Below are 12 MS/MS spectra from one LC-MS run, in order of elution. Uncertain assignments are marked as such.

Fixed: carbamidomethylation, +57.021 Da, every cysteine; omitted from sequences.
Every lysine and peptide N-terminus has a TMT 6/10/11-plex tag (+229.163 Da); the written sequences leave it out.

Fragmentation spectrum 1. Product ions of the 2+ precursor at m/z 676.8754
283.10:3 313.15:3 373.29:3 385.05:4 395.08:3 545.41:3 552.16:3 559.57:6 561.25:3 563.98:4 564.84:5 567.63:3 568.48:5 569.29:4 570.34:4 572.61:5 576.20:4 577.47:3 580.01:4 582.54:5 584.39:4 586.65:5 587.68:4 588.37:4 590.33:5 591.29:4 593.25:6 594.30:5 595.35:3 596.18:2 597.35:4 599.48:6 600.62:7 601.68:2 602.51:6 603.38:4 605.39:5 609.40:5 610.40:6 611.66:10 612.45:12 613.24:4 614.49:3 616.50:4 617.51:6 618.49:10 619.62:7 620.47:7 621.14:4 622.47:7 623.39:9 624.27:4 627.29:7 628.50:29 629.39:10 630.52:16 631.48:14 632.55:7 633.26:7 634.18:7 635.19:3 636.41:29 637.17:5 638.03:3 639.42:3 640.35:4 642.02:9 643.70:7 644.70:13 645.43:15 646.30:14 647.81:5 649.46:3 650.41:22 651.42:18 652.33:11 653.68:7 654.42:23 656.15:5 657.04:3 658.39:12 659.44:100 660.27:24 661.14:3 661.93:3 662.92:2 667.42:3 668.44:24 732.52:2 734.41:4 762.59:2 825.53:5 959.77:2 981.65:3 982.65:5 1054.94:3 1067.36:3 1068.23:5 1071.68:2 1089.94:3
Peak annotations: no ion series assigned
Suggested sequence: no reliable match

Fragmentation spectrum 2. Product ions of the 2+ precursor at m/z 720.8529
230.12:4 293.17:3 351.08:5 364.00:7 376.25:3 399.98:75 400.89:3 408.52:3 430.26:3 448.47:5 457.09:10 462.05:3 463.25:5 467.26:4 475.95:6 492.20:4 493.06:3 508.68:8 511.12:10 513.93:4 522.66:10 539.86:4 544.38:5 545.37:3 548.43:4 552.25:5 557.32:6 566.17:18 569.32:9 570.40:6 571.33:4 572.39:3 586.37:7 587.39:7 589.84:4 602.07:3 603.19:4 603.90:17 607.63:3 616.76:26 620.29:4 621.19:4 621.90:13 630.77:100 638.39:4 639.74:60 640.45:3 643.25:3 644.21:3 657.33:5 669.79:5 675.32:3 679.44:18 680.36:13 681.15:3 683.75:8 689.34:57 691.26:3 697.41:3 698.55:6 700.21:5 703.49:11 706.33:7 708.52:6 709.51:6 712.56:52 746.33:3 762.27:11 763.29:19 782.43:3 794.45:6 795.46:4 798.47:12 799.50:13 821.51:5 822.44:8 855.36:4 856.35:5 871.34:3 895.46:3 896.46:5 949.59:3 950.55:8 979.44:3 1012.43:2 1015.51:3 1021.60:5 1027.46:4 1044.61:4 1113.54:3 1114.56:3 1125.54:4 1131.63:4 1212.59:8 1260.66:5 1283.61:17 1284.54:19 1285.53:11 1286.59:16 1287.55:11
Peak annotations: no ion series assigned
Suggested sequence: unknown

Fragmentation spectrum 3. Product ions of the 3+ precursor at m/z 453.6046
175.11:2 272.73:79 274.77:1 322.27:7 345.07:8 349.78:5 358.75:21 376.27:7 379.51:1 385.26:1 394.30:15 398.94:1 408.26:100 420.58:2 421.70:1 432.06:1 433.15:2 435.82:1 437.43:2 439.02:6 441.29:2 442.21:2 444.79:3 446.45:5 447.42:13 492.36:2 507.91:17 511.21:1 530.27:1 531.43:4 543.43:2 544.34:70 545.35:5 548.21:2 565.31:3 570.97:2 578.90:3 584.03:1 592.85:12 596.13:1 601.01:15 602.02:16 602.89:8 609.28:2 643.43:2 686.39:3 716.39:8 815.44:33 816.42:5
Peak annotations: 376.27 -> y1 +K, 447.42 -> y2 +A, 544.34 -> y3 +P, 272.73 -> y3^2, 643.43 -> y4 +V, 322.27 -> y4^2, 716.39 -> b3 +HYW, 358.75 -> b3^2, 815.44 -> b4 +V, 408.26 -> b4^2, 492.36 -> b6^2 +PA, 545.35 -> y3 isotope, 816.42 -> b4 isotope
Suggested sequence: HYWVPAK 0.85
Mass error: +0.5 ppm | Explained intensity: 70% | Bonds covered: 4 of 6

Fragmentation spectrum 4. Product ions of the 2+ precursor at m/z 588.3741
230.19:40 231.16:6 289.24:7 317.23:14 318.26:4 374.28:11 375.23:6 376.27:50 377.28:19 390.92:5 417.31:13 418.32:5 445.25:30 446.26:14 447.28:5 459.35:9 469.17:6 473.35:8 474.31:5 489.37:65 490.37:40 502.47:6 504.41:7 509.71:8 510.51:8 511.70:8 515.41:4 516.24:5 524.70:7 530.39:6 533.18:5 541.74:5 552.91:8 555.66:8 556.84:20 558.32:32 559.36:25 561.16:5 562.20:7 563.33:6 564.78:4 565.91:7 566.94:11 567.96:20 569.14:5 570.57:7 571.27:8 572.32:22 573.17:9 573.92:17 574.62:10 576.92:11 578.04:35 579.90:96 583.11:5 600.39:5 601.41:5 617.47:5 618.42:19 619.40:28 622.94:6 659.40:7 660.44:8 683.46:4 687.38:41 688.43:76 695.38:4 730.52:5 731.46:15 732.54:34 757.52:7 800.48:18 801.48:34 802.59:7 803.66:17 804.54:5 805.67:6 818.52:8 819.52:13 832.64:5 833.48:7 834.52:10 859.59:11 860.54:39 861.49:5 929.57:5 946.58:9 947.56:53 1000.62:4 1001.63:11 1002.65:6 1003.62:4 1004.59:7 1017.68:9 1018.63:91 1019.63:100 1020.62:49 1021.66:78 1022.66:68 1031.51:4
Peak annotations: 376.27 -> y1 +K, 489.37 -> y2 +I, 618.42 -> y3 +E, 731.46 -> y4 +I, 859.59 -> y6 +GA, 317.23 -> b1 +S, 374.28 -> b2 +G, 445.25 -> b3 +A, 558.32 -> b4 +I, 687.38 -> b5 +E, 800.48 -> b6 +I, 600.39 -> y3-18, 601.41 -> y3-17, 289.24 -> a1, 417.31 -> a3, 530.39 -> a4, 659.40 -> a5
Suggested sequence: SGAIEIK 0.25; alternatively SGAIIEK 0.15
The order of two neighbouring residues is in doubt.

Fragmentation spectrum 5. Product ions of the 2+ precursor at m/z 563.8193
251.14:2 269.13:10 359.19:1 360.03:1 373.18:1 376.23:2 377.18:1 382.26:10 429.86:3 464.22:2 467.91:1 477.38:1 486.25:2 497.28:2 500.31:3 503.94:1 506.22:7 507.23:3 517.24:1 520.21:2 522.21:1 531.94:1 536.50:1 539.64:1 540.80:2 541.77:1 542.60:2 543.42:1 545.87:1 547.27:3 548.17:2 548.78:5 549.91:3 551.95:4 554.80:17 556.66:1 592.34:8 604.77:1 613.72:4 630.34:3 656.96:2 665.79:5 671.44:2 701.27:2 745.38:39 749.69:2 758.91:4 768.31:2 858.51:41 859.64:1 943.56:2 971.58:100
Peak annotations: no ion series assigned
Suggested sequence: no reliable match

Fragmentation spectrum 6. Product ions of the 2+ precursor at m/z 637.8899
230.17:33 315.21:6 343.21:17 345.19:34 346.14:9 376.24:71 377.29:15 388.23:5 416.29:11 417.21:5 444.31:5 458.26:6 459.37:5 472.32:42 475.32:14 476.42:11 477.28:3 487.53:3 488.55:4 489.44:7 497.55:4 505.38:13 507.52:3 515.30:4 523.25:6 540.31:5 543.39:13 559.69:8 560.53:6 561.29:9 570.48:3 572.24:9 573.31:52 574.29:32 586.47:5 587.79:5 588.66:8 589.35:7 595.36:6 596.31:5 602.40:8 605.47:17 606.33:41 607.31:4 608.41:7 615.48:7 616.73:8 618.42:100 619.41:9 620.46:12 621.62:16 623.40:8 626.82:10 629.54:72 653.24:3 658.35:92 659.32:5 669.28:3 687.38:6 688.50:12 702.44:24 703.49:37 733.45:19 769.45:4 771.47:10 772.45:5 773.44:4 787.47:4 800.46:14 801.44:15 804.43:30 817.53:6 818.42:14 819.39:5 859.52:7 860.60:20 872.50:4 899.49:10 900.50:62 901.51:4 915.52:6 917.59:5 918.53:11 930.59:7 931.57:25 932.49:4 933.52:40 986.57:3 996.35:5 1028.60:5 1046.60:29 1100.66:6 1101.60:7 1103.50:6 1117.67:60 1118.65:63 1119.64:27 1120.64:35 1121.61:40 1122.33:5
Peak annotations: no ion series assigned
Suggested sequence: unassigned

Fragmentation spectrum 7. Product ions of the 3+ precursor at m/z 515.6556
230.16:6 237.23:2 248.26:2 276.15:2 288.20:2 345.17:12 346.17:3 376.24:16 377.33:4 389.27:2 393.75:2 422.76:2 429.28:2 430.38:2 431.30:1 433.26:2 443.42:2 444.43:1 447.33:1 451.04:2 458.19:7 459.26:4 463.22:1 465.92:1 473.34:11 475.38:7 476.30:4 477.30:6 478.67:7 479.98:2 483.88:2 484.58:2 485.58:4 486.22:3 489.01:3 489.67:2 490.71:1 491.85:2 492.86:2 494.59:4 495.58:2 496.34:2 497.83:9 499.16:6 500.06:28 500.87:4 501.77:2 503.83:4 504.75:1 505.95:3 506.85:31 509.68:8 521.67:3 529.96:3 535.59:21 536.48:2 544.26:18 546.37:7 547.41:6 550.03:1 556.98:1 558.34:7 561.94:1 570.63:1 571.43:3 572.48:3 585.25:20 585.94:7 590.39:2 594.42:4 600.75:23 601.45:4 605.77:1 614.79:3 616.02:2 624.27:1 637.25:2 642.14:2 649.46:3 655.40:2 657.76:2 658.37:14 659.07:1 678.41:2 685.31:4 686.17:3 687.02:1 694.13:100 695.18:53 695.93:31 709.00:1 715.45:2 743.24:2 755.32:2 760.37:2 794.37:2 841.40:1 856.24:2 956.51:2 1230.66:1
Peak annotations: no ion series assigned
Suggested sequence: unknown

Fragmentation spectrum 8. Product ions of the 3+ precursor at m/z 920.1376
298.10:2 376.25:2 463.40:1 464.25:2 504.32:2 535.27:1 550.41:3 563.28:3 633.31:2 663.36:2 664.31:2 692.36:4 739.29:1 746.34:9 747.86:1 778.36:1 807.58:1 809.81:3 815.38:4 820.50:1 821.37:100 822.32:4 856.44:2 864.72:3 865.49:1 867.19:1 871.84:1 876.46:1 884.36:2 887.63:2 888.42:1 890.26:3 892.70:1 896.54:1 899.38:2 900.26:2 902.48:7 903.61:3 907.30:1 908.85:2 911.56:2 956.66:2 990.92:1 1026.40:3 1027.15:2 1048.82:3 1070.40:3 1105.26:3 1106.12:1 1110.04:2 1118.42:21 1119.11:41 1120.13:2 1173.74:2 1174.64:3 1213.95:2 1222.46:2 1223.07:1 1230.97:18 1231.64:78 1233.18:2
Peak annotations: no ion series assigned
Suggested sequence: none found

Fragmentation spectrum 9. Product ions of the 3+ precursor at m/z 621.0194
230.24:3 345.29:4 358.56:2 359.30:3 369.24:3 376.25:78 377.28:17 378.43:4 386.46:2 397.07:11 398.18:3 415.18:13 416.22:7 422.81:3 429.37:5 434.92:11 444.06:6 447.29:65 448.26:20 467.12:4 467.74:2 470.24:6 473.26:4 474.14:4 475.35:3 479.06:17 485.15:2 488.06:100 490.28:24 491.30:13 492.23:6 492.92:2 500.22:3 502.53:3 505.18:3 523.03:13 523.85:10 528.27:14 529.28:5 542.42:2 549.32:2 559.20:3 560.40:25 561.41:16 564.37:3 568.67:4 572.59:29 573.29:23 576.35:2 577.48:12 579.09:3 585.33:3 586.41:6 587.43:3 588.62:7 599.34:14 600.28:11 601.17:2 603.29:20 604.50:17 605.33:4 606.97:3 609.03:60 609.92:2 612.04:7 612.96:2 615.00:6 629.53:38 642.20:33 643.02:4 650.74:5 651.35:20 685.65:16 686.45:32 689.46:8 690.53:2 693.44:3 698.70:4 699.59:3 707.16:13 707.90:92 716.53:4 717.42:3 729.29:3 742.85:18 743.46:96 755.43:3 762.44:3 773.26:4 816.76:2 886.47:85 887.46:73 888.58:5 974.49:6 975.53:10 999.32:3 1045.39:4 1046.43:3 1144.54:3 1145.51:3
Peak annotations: no ion series assigned
Suggested sequence: none found

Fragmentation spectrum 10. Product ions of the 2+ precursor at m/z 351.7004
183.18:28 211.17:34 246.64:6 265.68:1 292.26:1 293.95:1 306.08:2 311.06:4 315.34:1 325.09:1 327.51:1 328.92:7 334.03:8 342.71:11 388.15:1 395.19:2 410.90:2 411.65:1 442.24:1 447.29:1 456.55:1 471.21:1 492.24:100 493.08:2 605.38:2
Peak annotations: no ion series assigned
Suggested sequence: no confident match

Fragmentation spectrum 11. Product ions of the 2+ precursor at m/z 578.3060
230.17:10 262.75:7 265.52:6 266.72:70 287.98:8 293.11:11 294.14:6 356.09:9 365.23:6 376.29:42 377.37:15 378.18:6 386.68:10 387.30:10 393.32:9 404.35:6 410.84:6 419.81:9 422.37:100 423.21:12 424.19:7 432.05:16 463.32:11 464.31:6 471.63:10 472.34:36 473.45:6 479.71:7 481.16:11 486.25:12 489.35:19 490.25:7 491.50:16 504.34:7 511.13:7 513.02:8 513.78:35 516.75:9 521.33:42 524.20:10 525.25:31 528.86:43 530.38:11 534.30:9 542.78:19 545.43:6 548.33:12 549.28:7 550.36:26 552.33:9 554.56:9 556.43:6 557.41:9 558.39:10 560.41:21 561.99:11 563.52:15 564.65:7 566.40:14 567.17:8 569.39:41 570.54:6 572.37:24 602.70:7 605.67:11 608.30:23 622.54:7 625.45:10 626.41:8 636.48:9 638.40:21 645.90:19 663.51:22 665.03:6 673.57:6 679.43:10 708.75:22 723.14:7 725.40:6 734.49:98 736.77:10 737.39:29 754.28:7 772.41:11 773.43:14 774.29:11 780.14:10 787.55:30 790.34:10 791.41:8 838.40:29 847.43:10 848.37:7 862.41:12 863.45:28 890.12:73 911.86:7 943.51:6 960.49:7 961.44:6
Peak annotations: no ion series assigned
Suggested sequence: no confident match

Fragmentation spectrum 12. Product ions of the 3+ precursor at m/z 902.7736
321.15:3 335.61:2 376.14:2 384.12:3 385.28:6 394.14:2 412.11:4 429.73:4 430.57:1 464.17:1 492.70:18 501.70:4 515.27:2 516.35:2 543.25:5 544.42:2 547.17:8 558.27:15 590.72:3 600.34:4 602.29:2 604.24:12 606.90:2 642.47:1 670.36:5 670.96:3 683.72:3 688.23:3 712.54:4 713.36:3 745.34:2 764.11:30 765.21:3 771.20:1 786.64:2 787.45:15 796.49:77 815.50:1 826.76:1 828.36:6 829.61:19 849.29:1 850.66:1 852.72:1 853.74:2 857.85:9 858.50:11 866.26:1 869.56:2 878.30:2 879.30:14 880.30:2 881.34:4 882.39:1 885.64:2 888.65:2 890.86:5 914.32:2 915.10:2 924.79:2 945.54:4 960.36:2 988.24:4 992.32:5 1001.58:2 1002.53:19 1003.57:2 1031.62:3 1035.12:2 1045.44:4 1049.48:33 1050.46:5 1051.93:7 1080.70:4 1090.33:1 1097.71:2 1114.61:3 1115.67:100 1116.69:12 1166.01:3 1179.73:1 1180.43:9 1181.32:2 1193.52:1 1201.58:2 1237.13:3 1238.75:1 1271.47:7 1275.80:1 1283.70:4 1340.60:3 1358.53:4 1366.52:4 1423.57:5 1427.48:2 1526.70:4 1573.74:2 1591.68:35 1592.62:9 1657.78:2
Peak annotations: no ion series assigned
Suggested sequence: no peptide assigned

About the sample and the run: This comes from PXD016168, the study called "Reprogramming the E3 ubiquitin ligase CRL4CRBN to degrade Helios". The sample is from Homo sapiens. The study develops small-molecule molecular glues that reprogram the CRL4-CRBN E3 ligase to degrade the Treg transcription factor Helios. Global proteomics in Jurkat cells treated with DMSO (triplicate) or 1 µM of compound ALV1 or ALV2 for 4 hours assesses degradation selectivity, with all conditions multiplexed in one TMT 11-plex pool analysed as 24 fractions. The sample: run type: fraction series; strain: Jurkat; material: cells; health: T-cell acute lymphoblastic leukemia cell line; time: 4 hours; tmt channels: vehicle (DMSO) x3, ALV1 1 µM, ALV2 1 µM; fraction: 3. Protease for the digest: trypsin. For these measurements the instrument was Orbitrap Fusion Lumos and fragmentation was done by CID. The fragment scans are low resolution (about ±0.5 m/z).